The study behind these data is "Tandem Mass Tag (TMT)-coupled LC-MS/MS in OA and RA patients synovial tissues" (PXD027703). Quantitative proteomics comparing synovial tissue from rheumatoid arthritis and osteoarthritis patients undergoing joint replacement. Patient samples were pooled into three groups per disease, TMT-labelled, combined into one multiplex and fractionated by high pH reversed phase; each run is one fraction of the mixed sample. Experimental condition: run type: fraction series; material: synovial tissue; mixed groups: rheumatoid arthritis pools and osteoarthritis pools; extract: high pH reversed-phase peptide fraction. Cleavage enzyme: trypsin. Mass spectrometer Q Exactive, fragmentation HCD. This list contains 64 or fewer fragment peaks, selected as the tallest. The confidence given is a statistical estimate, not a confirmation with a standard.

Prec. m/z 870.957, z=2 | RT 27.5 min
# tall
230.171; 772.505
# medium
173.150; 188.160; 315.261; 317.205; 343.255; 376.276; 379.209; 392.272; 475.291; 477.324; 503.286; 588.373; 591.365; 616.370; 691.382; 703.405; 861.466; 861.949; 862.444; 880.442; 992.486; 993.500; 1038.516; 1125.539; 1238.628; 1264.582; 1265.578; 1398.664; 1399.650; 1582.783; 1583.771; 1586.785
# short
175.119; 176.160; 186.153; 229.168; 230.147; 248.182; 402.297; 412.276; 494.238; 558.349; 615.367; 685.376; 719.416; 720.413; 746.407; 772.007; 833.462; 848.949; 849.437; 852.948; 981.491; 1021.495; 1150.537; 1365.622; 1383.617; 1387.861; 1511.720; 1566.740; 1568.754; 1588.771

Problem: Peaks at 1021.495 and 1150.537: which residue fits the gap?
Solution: The match is glutamate (E): gap 129.042, residue mass 129.043.

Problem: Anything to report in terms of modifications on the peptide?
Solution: Yes. Mods: a TMT 6/10/11-plex tag on the N-terminus, carbamidomethylation on C2, carbamidomethylation on C7 and a TMT 6/10/11-plex tag on K11.

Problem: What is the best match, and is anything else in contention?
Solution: (tmt)-IC(cam)LSGTC(cam)ENTK(tmt)
Reliability: firm, 99%

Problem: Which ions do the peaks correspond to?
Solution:
230.171	whole tag
315.261	a1
343.255	b1
376.276	y1
475.291	a2
477.324	y2
503.286	b2
588.373	a3
591.365	y3
616.370	b3
703.405	b4
720.413	y4
861.466	b6
861.949	precursor-H2O++
862.444	precursor-NH3++
880.442	y5
981.491	y6
1021.495	b7
1038.516	y7
1125.539	y8
1150.537	b8
1238.628	y9
1264.582	b9
1265.578	b9 M+1
1365.622	b10
1398.664	y10

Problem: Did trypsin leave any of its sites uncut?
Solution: None.

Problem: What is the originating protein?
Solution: Fibrillin-1 (FBN1, P35555), residues 1290 to 1300.